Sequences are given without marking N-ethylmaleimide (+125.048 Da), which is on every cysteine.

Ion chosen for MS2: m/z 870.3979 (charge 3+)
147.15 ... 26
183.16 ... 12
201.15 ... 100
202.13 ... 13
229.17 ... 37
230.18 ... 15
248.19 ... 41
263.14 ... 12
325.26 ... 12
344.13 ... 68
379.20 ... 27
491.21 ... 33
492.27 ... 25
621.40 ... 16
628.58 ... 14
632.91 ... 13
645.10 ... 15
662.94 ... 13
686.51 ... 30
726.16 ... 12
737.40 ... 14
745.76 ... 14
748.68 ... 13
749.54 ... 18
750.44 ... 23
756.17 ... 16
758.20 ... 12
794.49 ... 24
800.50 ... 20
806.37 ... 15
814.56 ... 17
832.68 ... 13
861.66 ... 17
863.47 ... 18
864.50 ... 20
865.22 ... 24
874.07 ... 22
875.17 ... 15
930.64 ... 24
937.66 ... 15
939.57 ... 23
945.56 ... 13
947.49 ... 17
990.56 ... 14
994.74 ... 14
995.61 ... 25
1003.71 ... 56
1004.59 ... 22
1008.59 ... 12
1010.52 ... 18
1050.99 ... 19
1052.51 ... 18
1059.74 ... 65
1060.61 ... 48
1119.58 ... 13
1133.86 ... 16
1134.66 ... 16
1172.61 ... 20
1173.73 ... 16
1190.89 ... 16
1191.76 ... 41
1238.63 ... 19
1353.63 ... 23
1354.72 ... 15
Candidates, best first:
#1 DIDFLKEEEHDCFLEEIMTK - 99%
Mods: only the fixed ones | Monoisotopic mass: 2608.1713 Da | Intensity explained: 60% | Bonds covered: 17 of 19 | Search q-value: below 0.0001 | Protein's organism: Homo sapiens | Precursor neutral mass: 2608.172 Da | Stretches of unproven order: D1-I2
Peak identities: y1 = 147.15; a2 = 201.15; b2 = 229.17; y2 = 248.19; b3 = 344.13; y3 = 379.20; b4 = 491.21; y4 = 492.27; y5 = 621.40; b11^2+ = 686.51; y11^2+ = 745.76; y6 = 750.44; y17^3+ = 756.17; y18^3+ = 794.49; b12^2+ = 800.50; y7 = 863.47; p-18^3+ = 864.50; b13^2+ = 874.07; b14^2+ or y14-18^2+ = 930.64; y14^2+ = 939.57; b8 = 990.56; y15^2+ = 1003.71; y8 = 1010.52; b16^2+ = 1059.74; b9 = 1119.58; y17^2+ = 1133.86; b18-18^2+ = 1172.61; y9 = 1238.63; y10 = 1353.63; y10 13C = 1354.72

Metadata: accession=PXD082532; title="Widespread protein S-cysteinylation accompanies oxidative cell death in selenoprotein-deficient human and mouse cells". Species in the dataset: Homo sapiens and Mus musculus. The enzyme used for digestion was trypsin. Acquisition details: instrument Orbitrap Fusion Lumos, fragmentation HCD. Fragment m/z values are accurate only to about 0.5.